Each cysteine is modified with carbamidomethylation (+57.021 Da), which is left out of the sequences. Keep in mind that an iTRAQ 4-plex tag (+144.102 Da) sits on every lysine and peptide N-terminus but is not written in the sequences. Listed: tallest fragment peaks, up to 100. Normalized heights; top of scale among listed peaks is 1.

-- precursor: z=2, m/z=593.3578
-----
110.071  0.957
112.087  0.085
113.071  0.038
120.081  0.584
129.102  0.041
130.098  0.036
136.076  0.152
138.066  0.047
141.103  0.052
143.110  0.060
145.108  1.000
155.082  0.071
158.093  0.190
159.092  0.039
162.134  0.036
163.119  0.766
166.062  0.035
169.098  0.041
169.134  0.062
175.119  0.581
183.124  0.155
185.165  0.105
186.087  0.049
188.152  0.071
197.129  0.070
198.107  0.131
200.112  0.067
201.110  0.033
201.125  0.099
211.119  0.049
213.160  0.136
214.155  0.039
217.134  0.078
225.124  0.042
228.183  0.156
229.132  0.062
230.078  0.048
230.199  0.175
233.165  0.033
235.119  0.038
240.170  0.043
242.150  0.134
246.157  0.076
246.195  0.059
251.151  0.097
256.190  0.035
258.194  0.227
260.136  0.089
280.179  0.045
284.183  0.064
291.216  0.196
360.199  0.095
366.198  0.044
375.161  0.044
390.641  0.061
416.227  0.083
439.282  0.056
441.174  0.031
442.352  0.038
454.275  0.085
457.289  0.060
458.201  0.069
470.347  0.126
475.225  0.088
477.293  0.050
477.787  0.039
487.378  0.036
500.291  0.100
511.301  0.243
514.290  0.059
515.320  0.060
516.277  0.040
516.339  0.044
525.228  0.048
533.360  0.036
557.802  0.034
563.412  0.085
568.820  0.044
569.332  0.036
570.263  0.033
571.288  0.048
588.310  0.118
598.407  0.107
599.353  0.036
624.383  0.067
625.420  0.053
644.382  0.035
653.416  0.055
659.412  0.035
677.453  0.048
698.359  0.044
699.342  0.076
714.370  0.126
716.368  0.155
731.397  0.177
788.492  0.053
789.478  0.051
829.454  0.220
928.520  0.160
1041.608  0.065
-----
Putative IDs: {"IVLQIDNAR": "confident, 99%"}
Modified residues: only the fixed ones | Elemental formula: C49[13C]3H92N15[15N]O15 | Matched intensity: 33% | Observed mass: 1184.701 Da | Residues whose order the peaks leave open: none
Annotated peaks: immonium R-NH3 112.087 | intact tag 145.108 | y1-NH3 158.093 | y1 175.119 | y2-NH3 229.132 | a1 230.199 | y2 246.157 | b1 258.194 | y3 360.199 | a3 442.352 | y4-NH3 458.201 | b3 470.347 | y4 475.225 | y5-NH3 571.288 | y5 588.310 | b4 598.407 | y6-H2O 698.359 | y6-NH3 699.342 | y6 716.368 | y7 829.454 | y8 928.520

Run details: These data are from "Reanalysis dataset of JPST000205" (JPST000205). Sample organism: Homo sapiens. The sample: strain: HCT116; material: cells; health: colorectal cancer; itraq mix: metastatic clone (116, 117) vs non-metastatic parent clone (114, 115). The digesting enzyme was trypsin. For these measurements the instrument was LTQ Orbitrap Velos.